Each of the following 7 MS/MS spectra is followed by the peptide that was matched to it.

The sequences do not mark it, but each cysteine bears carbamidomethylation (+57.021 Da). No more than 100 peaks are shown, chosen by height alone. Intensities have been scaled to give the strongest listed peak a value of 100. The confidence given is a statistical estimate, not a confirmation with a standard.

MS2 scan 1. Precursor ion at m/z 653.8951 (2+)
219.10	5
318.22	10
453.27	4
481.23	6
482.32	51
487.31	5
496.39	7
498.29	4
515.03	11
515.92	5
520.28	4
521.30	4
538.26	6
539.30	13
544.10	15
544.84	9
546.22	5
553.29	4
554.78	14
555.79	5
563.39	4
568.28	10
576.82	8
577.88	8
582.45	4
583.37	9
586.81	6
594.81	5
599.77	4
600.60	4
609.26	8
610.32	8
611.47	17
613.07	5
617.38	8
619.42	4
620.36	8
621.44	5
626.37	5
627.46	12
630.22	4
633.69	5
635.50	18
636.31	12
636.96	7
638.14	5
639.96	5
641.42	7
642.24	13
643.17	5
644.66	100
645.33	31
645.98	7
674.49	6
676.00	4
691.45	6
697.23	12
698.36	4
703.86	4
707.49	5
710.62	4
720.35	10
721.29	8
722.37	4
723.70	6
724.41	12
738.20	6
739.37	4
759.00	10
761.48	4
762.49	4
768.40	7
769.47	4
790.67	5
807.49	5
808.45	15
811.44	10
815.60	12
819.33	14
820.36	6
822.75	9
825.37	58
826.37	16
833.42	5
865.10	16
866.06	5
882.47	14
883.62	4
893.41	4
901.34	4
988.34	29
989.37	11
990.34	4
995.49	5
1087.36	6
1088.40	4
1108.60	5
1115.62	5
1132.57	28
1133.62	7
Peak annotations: 482.32 y4; 496.39 b5; 554.78 y10++; 583.37 y5; 644.66 parent-H2O++; 697.23 y6; 698.36 y6 13C; 724.41 b7; 807.49 b8-H2O; 808.45 b8-NH3; 811.44 y7; 825.37 b8; 826.37 b8 13C; 882.47 y8; 883.62 y8 13C; 995.49 y9; 1108.60 y10; 1115.62 b11-NH3; 1132.57 b11; 1133.62 b11 13C
Sequence: VVIIANNTPPLR (firm)
Modified residues: none | Elemental formula: C59H103N17O16 | Error: -0.9 ppm | Matched intensity: 39% | Bonds covered: 8 of 11 | Residues whose order the peaks leave open: P9-L11

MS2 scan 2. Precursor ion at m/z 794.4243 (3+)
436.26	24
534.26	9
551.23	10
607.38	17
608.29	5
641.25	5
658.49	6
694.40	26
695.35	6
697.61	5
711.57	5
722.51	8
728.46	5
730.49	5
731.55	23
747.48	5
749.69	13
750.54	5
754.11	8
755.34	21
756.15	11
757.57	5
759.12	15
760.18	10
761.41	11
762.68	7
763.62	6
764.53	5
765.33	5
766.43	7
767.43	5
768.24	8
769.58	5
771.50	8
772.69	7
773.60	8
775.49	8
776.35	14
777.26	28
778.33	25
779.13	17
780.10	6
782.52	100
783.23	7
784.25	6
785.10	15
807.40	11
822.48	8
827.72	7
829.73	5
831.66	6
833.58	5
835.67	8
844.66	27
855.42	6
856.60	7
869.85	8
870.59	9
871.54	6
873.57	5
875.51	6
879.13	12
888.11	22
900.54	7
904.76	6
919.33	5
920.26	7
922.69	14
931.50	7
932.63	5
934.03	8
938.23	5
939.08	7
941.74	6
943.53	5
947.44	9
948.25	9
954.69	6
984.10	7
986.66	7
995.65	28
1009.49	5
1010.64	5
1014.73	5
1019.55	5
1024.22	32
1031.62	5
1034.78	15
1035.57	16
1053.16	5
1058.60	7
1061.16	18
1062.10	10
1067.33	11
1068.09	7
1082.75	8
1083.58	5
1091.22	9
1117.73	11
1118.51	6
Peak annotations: 607.38 y6; 608.29 y6 13C; 694.40 y7; 695.35 y7 13C; 731.55 b12++; 761.41 b6; 807.40 y8; 844.66 b14++; 879.13 b15-H2O++; 888.11 b15++; 922.69 b16-H2O++; 995.65 b17++; 1019.55 b8; 1024.22 b18++; 1035.57 y10
Sequence: IYSIQREETLLDLLSSQGSTK (firm)
Modified residues: none | Elemental formula: C103H173N27O37 | Error: +1.0 ppm | Matched intensity: 24% | Bonds covered: 9 of 20 | Residues whose order the peaks leave open: I1-R6, T9-L11, S16-Q17, S19-K21

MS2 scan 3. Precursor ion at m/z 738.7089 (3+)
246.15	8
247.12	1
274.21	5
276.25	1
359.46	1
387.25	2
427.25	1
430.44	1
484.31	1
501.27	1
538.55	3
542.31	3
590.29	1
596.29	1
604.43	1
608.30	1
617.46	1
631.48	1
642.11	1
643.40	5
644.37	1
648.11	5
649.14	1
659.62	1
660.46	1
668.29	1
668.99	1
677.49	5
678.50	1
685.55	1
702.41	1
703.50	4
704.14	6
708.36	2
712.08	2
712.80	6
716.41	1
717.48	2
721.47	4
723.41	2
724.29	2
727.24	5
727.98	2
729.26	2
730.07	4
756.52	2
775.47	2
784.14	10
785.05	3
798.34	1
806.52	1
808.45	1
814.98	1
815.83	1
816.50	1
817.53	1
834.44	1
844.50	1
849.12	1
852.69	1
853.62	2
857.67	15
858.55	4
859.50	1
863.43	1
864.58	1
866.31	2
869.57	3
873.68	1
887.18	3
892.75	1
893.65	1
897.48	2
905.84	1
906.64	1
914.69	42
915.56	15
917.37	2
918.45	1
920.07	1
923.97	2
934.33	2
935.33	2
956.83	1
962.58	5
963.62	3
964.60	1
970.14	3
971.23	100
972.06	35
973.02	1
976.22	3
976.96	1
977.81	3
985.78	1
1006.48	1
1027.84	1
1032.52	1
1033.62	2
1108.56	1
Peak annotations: 246.15 y2; 274.21 b2; 387.25 b3; 538.55 y10++; 677.49 y12++; 712.80 b12-H2O++; 784.14 y14++; 857.67 y15++; 914.69 y16++; 971.23 y17++
Sequence: CIINFNVYDTDSGKEVIVK (firm)
Modified residues: only the fixed ones | Elemental formula: C98H156N24O32S | Error: +0.5 ppm | Matched intensity: 49% | Bonds covered: 7 of 18 | Residues whose order the peaks leave open: C1-I2, N6-V7, Y8-D9, T10-I17, V18-K19

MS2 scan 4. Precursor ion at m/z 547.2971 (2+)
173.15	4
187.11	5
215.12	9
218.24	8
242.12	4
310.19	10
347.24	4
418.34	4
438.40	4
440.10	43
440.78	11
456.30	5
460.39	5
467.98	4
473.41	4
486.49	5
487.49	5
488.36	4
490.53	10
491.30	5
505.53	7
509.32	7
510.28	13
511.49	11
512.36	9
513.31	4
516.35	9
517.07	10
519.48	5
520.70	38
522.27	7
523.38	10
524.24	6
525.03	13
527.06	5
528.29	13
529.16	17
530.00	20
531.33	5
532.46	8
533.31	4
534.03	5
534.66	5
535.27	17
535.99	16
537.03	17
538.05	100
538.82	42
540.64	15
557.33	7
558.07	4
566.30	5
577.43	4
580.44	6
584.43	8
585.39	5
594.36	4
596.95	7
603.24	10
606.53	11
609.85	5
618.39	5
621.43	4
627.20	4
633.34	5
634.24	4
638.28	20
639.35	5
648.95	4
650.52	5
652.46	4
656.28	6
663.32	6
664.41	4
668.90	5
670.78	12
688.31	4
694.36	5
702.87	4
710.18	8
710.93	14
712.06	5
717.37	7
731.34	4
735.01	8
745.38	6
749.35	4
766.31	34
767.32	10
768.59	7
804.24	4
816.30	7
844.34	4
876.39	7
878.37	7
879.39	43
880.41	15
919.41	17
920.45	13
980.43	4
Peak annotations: 187.11 a2; 215.12 b2; 218.24 y2; 310.19 b3-H2O; 347.24 y3; 440.10 y7++; 456.30 b4; 510.28 y4; 538.05 parent-H2O++; 566.30 b5-H2O; 584.43 b5; 638.28 y5; 639.35 y5 13C; 749.35 y6-NH3; 766.31 y6; 767.32 y6 13C; 876.39 b7; 879.39 y7; 880.41 y7 13C; 980.43 y8
Sequence: LTIQQYEAK (firm)
Modified residues: none | Elemental formula: C49H80N12O16 | Error: -1.7 ppm | Matched intensity: 35% | Bonds covered: 7 of 8 | Residues whose order the peaks leave open: A8-K9

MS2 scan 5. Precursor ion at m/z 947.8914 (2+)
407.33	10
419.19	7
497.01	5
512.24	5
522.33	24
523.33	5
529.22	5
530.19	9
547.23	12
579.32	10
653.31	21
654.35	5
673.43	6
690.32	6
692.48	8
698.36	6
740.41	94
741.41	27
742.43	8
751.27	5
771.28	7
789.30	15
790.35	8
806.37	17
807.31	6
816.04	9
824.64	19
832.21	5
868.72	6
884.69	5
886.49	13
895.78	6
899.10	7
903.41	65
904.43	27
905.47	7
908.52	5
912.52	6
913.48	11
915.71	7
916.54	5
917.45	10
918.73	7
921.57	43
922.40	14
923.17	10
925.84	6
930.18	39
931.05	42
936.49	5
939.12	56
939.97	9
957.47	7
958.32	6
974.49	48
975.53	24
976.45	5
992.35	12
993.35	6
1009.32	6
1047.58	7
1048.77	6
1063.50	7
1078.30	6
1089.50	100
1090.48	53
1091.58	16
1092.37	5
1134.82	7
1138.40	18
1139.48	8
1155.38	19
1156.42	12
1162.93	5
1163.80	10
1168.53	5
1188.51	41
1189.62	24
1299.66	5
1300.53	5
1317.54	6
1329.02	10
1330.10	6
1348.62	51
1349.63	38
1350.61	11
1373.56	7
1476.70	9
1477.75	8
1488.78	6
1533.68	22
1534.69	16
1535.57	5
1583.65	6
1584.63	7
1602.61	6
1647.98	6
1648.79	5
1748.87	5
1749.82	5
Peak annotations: 407.33 y3; 419.19 b4; 522.33 y4; 523.33 y4 13C; 529.22 b5-H2O; 530.19 b5-NH3; 547.23 b5; 653.31 y5; 654.35 y5 13C; 690.32 b6-NH3; 740.41 y6; 741.41 y6 13C; 789.30 b7-NH3; 790.35 b7-NH3 13C; 806.37 b7; 807.31 b7 13C; 824.64 y14++; 886.49 y7-NH3; 903.41 y7; 904.43 y7 13C; 939.12 parent-H2O++; 957.47 y8-NH3; 974.49 y8; 975.53 y8 13C; 992.35 b9; 993.35 b9 13C; 1089.50 y9; 1090.48 y9 13C; 1138.40 b10-NH3; 1139.48 b10-NH3 13C; 1155.38 b10; 1156.42 b10 13C; 1188.51 y10; 1189.62 y10 13C; 1348.62 y11; 1349.63 y11 13C; 1373.56 b12; 1476.70 y12; 1477.75 y12 13C; 1533.68 y13; 1534.69 y13 13C; 1583.65 b14-H2O; 1584.63 b14-NH3
Sequence: CSNGQCVDAYSMDLFK (firm)
Modified residues: only the fixed ones | Elemental formula: C78H119N21O28S3 | Error: -0.7 ppm | Matched intensity: 67% | Bonds covered: 12 of 15 | Residues whose order the peaks leave open: C1-S2, L14-K16

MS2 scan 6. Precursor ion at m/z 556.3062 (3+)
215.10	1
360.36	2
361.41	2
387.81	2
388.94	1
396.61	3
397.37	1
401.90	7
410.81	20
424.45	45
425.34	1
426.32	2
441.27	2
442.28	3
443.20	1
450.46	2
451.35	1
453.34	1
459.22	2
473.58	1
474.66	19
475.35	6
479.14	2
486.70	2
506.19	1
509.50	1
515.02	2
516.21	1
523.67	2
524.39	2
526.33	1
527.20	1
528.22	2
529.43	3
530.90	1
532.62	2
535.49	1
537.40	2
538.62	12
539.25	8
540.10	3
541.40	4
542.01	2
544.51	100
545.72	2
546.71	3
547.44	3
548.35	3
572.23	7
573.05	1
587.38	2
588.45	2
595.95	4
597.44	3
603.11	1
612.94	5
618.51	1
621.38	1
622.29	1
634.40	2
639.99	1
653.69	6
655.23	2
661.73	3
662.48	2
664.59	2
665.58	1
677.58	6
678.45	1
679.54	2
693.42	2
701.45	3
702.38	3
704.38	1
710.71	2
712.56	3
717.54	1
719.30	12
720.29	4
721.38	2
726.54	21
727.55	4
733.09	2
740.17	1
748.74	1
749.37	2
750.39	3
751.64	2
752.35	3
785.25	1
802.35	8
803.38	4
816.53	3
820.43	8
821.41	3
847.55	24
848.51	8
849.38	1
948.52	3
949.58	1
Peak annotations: 410.81 b7++; 424.45 y7++; 474.66 y8++; 539.25 y9-H2O++; 548.35 y9++; 572.23 b5; 573.05 b5 13C; 662.48 y11++; 719.30 b6; 720.29 b6 13C; 750.39 y6; 820.43 b7; 821.41 b7 13C; 847.55 y7; 848.51 y7 13C; 948.52 y8; 949.58 y8 13C
Sequence: QTNDIFTPYLITIK (firm)
Modified residues: none | Elemental formula: C78H123N17O23 | Error: -0.6 ppm | Matched intensity: 35% | Bonds covered: 5 of 13 | Residues whose order the peaks leave open: Q1-N3, D4-I5, Y9-K14

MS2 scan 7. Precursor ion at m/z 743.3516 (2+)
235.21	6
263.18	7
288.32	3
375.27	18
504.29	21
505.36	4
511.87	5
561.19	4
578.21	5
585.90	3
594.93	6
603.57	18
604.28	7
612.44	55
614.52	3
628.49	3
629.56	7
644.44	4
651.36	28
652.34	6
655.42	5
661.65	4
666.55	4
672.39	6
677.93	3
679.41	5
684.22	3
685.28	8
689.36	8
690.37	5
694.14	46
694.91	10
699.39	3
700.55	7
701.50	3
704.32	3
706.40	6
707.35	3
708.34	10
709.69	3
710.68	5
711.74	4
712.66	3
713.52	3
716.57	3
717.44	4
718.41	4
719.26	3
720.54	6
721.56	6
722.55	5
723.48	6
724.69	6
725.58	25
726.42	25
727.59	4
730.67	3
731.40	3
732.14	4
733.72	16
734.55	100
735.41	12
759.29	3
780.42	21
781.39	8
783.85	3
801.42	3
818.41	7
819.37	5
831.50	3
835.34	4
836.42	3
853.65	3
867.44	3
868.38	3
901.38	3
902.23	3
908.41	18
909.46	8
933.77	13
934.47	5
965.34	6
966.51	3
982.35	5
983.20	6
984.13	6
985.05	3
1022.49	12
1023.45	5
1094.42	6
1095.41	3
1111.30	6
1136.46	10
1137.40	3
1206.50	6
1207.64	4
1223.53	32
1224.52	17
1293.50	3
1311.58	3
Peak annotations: 235.21 a2; 263.18 b2; 288.32 y2; 375.27 y3; 504.29 y4; 505.36 y4 13C; 561.19 b5-NH3; 578.21 b5; 603.57 y10-H2O++; 612.44 y10++; 651.36 y5; 652.34 y5 13C; 689.36 b6-NH3; 694.14 y11++; 706.40 b6; 707.35 b6 13C; 734.55 parent-H2O++; 780.42 y6; 781.39 y6 13C; 818.41 b7-NH3; 819.37 b7-NH3 13C; 835.34 b7; 836.42 b7 13C; 908.41 y7; 909.46 y7 13C; 965.34 b8-NH3; 966.51 b8-NH3 13C; 982.35 b8; 1022.49 y8; 1023.45 y8 13C; 1094.42 b9-NH3; 1095.41 b9-NH3 13C; 1136.46 y9; 1137.40 y9 13C; 1206.50 y10-NH3; 1207.64 y10-NH3 13C; 1223.53 y10; 1224.52 y10 13C; 1293.50 b11-H2O; 1311.58 b11
Sequence: VYSNNQEFESIR (firm)
Modified residues: none | Elemental formula: C64H96N18O23 | Error: -0.6 ppm | Matched intensity: 61% | Bonds covered: 11 of 11 | Residues whose order the peaks leave open: none

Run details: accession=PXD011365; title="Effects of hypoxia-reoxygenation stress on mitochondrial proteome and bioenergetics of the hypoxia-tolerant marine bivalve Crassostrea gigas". Species of origin: Magallana gigas. Proteins were digested with trypsin. Fragment m/z values are accurate only to about 0.5.